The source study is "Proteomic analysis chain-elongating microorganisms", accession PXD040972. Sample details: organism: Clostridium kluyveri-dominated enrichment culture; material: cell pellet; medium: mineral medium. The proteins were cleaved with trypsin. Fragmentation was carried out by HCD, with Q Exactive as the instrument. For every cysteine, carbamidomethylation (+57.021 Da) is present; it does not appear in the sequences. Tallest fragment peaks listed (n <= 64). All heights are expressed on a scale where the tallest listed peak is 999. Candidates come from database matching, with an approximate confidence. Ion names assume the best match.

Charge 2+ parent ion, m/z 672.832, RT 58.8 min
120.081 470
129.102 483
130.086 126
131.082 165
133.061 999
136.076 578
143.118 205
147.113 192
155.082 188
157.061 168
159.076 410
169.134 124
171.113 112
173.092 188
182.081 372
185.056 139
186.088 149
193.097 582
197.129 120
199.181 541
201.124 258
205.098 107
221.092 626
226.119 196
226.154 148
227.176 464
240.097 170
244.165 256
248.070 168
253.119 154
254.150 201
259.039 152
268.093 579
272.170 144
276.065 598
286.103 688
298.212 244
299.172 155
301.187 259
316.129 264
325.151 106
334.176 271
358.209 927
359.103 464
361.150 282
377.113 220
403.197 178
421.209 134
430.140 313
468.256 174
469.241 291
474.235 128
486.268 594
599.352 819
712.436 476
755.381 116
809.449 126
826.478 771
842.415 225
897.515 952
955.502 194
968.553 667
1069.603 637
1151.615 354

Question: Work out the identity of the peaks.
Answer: 147.113 = y1, 244.165 = y2, 301.187 = y3, 358.209 = y4, 486.268 = y5, 599.352 = y6, 712.436 = y7, 826.478 = y8, 897.515 = y9, 968.553 = y10, 1069.603 = y11, 276.065 = b2, 377.113 = b3, 129.102 = y1-18, 130.086 = y1-17, 226.154 = y2-18, 469.241 = y5-17, 809.449 = y8-17, 359.103 = b3-18, 430.140 = b4-18, 248.070 = a2, 155.082 = int. GP, 173.092 = int. TA, 186.088 = int. AN, 199.181 = int. LL-28, 227.176 = int. LL, 299.172 = int. ANL

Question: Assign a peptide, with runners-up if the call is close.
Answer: DCTAANLLQGGPK (99%)

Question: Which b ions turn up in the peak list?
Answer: b2 and b3.

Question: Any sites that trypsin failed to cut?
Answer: Zero.

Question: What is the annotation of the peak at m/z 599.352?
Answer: For m/z 599.352, the assignment is y6: the last 6 residues (LQGGPK), charge 1+.